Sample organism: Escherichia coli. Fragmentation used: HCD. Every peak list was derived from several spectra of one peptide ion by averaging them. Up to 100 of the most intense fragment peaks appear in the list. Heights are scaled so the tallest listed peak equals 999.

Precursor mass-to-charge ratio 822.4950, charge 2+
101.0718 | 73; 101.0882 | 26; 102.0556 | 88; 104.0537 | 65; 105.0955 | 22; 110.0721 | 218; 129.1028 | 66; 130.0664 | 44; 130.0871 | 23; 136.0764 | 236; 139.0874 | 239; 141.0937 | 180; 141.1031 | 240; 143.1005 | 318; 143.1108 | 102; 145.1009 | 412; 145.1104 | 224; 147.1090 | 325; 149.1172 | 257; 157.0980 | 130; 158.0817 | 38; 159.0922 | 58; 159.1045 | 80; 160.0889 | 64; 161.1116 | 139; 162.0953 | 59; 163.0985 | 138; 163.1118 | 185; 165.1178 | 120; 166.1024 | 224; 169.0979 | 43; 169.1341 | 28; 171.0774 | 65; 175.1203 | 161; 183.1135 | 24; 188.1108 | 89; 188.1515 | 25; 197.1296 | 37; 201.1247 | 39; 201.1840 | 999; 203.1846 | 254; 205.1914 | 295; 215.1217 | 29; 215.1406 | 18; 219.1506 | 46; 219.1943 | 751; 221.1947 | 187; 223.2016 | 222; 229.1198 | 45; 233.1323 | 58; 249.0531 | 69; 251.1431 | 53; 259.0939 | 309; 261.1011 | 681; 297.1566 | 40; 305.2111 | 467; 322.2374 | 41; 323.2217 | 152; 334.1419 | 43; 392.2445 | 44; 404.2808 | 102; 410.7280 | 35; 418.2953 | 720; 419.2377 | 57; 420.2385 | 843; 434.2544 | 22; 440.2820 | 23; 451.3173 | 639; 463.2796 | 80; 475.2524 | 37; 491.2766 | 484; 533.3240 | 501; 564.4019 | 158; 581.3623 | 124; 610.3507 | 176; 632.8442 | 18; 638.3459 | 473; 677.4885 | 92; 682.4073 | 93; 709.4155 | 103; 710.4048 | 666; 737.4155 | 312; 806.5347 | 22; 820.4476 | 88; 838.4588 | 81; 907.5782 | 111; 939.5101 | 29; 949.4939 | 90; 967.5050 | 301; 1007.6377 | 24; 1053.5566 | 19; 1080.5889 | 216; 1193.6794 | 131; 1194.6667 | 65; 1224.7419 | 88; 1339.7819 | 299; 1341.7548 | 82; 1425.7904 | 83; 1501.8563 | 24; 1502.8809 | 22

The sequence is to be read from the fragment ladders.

The precursor at m/z 822.4950, charge 2+, has a neutral mass of 1642.975 Da.

y ladder, read from the C-terminal end, beginning with water plus a proton (19.018):
y1 451.3173: +432.2995 = K(+304.21)
y2 564.4019: +113.0846 = L/I
y3 677.4885: +113.0866 = L/I
y4 806.5347: +129.0462 = E
y5 907.5782: +101.0435 = T
y? 1224.7419: +317.1637 = a gap (residues unknown)
Difference between MH+ and the last y ion: 419.24 = D with the terminal +304.21

b series (read from the N-terminus; start 1.007, a proton):
b1 420.2385: +419.2312 = D with the terminal +304.21
b2 491.2766: +71.0381 = A
b3 638.3459: +147.0693 = F
b4 737.4155: +99.0696 = V
b5 838.4588: +101.0433 = T
b6 967.5050: +129.0462 = E
b7 1080.5889: +113.0839 = L/I
b8 1193.6794: +113.0905 = L/I
MH+ - H2O - last b ion: 432.29 = K(+304.21)

Match: [+304.2054]-DAFVTELLK[+304.2054], calculated mass 1642.976 Da. The masses do not tell L from I, so that choice is not read from the ladders.

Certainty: near certain, 99%
Ions assigned: 420.24: b1, 451.32: y1, 491.28: b2, 638.35: b3, 305.21: whole tag, 737.42: b4, 967.51: b6, 1080.59: b7, 610.35: a3, 564.40: y2, 1193.68: b8, 907.58: y5, 709.42: a4, 677.49: y3, 949.49: b6-18, 1224.74: y8, 102.06: Imm-E, 820.45: b5-18, 838.46: b5, 463.28: a2, 1194.67: b8 isotope, 392.24: a1, 939.51: a6, 806.53: y4